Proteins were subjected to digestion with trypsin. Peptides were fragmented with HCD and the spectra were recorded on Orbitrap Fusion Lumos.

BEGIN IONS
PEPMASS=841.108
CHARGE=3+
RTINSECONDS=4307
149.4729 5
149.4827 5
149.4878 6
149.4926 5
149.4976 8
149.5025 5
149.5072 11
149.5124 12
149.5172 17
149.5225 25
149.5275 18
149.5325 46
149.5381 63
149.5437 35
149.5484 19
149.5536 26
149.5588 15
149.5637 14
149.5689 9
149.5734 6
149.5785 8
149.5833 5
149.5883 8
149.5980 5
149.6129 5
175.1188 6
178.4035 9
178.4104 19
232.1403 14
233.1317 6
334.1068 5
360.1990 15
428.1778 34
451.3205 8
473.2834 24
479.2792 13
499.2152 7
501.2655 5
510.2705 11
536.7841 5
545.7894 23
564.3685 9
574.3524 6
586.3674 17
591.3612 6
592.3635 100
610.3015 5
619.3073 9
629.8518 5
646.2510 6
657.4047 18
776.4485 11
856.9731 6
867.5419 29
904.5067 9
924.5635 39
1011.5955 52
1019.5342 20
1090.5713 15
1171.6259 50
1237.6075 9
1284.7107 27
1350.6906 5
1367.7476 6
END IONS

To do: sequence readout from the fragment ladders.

The neutral mass calculated from the precursor m/z 841.108 and charge 3+ is 2520.302 Da.

The y series goes from the C-terminus, and its starting value is water plus a proton (19.018):
y1 175.1188: +156.1010 = R
y2 232.1403: +57.0215 = G
y3 360.1990: +128.0587 = Q
y4 473.2834: +113.0844 = L/I
y5 586.3674: +113.0840 = L/I
y6 657.4047: +71.0373 = A
y8 867.5419: +210.1372 = a gap, perhaps L/I + P
y9 924.5635: +57.0216 = G
y10 1011.5955: +87.0320 = S
y11 1171.6259: +160.0304 = C(+57.02)
y12 1284.7107: +113.0848 = L/I
Whole peptide (MH+) minus the last y ion: 1236.60 = a gap that this step does not resolve

For the b series, read from the N-terminus and start from a proton (1.007):
b2 479.2792: +478.2719 = a mass that would fit S + S, after taking off the terminal +304.21
b3 592.3635: +113.0843 = L/I
b5 776.4485: +184.0850 = a gap, perhaps P + S
b6 904.5067: +128.0582 = Q
b7 1019.5342: +115.0275 = D
b8 1090.5713: +71.0371 = A
b9 1237.6075: +147.0362 = M(+15.99)
b10 1350.6906: +113.0831 = L/I

These steps get as far as [478.2719]L[184.0850]QDAM(+15.99)LC(+57.02)SG[210.1372]ALLQGR, leaving the gaps open. Read L as L or I.

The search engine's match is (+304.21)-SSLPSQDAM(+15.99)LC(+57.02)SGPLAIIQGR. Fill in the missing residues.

The gap of 478.2719 is (+304.21)-SS, calculated 478.271.
The gap of 184.0850 is PS, calculated 184.085.
The gap of 210.1372 is PL, calculated 210.137.
Total: 2520.300 Da calculated, 2520.302 Da from the precursor.

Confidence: 0.99
Ion assignments: 175.12: y1, 232.14: y2, 360.20: y3, 473.28: y4, 586.37: y5, 657.40: y6, 867.54: y8, 924.56: y9, 1011.60: y10, 1171.63: y11, 1284.71: y12, 479.28: b2, 592.36: b3, 776.45: b5, 904.51: b6, 1019.53: b7, 1090.57: b8, 1237.61: b9, 1350.69: b10, 1367.75: y13-CH4SO, 574.35: b3-H2O, 564.37: a3, 334.11: int(DAM(+15.99)), 428.18: int(PSQD), 499.22: int(PSQDA), 646.25: int(PSQDAM(+15.99))